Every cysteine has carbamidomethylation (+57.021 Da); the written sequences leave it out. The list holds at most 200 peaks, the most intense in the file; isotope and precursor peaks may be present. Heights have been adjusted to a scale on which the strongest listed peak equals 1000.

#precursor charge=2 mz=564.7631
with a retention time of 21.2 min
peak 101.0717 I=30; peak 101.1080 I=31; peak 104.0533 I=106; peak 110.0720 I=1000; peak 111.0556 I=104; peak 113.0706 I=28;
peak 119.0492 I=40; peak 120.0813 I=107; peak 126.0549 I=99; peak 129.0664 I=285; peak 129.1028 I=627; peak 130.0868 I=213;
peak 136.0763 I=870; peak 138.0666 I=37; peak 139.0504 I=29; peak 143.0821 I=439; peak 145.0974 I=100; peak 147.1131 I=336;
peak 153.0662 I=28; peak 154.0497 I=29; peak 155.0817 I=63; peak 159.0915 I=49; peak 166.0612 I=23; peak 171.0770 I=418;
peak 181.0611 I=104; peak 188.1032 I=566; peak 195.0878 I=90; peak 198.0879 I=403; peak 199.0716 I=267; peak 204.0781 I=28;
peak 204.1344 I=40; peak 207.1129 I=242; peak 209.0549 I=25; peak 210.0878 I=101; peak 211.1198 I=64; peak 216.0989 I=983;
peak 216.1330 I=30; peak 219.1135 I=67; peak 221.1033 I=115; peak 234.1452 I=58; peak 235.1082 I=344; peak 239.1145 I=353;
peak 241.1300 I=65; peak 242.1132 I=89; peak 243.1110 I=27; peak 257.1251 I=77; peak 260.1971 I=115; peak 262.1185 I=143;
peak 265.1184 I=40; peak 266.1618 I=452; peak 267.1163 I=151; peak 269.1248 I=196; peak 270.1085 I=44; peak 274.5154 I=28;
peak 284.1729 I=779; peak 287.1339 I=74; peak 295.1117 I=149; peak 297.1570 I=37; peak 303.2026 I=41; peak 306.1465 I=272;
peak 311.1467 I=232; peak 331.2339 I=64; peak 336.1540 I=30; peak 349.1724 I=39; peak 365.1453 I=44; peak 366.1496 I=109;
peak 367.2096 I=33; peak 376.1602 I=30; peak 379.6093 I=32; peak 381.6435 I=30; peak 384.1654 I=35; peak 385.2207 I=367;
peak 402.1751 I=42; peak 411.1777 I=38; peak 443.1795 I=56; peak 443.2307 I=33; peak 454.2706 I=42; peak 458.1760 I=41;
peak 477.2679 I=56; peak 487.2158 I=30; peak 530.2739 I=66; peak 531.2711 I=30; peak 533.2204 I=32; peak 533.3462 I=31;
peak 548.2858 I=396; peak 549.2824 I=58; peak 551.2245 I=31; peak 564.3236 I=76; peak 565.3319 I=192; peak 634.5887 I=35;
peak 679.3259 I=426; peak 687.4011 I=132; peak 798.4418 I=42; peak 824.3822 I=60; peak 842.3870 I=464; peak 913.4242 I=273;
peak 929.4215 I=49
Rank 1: NTAYMYTHK (firm)
Elemental formula: C50H73N13O15S; Calculated monoisotopic mass: 1127.5070 Da; Precursor mass error: +4.1 ppm; Bonds covered: 7 of 8; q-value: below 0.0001; From protein: Oxidoreductase, short chain dehydrogenase/reductase family protein (FUT82_04375, A0A0B7GW07); Position in protein: 169-177; Precursor neutral mass: 1127.512 Da; Residues whose order the peaks leave open: N1-T2
Matched peaks: 147.1131 (y(1)); 284.1729 (y(2)); 385.2207 (y(3)); 548.2858 (y(4)); 679.3259 (y(5)); 842.3870 (y(6)); 913.4242 (y(7)); 216.0989 (b(2)); 287.1339 (b(3)); 129.1028 (y(1)-H2O); 130.0868 (y(1)-NH3); 266.1618 (y(2)-H2O); 367.2096 (y(3)-H2O); 530.2739 (y(4)-H2O); 824.3822 (y(6)-H2O); 198.0879 (b(2)-H2O); 199.0716 (b(2)-NH3); 269.1248 (b(3)-H2O); 270.1085 (b(3)-NH3); 188.1032 (a(2)); 207.1129 (internal-AY-CO); 211.1198 (internal-TH-CO); 221.1033 (internal-TH-H2O); 235.1082 (internal-AY); 239.1145 (internal-TH); 265.1184 (internal-YT); 267.1163 (internal-YM-CO); 295.1117 (internal-YM); 336.1540 (internal-TAY); 366.1496 (internal-AYM); 458.1760 (internal-YMY); 533.2204 (internal-MYTH); 101.1080 (imm(K)); 104.0533 (imm(M)); 110.0720 (imm(H)); 136.0763 (imm(Y))

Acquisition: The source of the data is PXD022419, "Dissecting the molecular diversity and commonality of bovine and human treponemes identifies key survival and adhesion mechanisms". Experimental condition: material: cell pellet. The proteins had been digested by trypsin. Which instrument? Q Exactive.